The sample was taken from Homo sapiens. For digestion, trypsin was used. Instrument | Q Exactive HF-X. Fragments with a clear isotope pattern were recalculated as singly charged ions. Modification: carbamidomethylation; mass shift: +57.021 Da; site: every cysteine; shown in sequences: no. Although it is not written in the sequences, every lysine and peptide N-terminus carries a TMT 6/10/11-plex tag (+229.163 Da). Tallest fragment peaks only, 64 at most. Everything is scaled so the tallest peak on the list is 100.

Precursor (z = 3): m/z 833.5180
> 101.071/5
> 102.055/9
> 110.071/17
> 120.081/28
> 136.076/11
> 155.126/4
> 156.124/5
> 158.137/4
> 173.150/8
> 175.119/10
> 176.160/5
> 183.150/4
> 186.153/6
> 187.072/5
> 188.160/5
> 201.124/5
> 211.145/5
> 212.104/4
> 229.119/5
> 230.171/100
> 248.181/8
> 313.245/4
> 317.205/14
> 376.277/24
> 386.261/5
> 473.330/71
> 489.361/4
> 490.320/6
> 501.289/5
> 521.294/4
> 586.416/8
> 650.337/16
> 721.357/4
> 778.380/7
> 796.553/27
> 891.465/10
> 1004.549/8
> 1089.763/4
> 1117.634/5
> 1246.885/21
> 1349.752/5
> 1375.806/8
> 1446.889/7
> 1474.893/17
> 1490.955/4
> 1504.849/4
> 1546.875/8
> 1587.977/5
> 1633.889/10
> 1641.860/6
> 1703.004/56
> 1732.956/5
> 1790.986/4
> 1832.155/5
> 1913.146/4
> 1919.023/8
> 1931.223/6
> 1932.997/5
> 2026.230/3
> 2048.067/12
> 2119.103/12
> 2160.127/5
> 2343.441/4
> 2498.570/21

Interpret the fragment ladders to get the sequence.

From precursor m/z 833.5180 and charge 3+, the neutral mass comes to 2497.532 Da.

y ladder as read from the C-terminus, with water plus a proton (19.018) as the base:
y1 376.277: +357.259 = K(+229.16)
y2 473.330: +97.053 = P
y3 586.416: +113.086 = L/I
y5 796.553: +210.137 = possibly L/I + P (order not shown)
From the end of the y ladder to the whole peptide (MH+): 1701.99 = a stretch that the mass alone does not identify

Start at 1.007 (a proton) and follow the b series from the N-terminus:
b1 317.205: +316.198 = S with the terminal +229.16
b(n) 721.357: +404.152 = a stretch that the mass alone does not identify
b(n) 778.380: +57.023 = G
b(n) 891.465: +113.085 = L/I
b(n) 1004.549: +113.084 = L/I
b(n) 1117.634: +113.085 = L/I
b(n) 1474.893: +357.259 = K(+229.16)
b(n) 1587.977: +113.084 = L/I
b(n) 1703.004: +115.027 = D
b(n) 1913.146: +210.142 = possibly L/I + P (order not shown)
b(n) 2026.230: +113.084 = L/I
What remains between the final b ion and the whole peptide (MH+, less water)? 454.30 = possibly K(+229.16) + P (order not shown)

These singly charged ions give only part of the sequence: S[404.152]GLLLKLD[210.142]LPK. L stands for leucine or isoleucine, which have the same mass.

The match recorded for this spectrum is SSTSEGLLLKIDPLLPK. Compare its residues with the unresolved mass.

404.152 Da is STSE, whose residues add up to 404.154.
210.142 Da is PL, whose residues add up to 210.137.
Total: 2497.534 Da calculated, 2497.532 Da from the precursor.

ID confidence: 99%
Peaks accounted for: {"y1": 376.277, "y2": 473.330, "y3": 586.416, "y5": 796.553, "b1": 317.205, "b5": 721.357, "b6": 778.380, "b7": 891.465, "b8": 1004.549, "b9": 1117.634, "b10": 1474.893, "b11": 1587.977, "b12": 1703.004, "b14": 1913.146, "b15": 2026.230, "a10": 1446.889, "immonium E": 102.055, "tag ion": 230.171}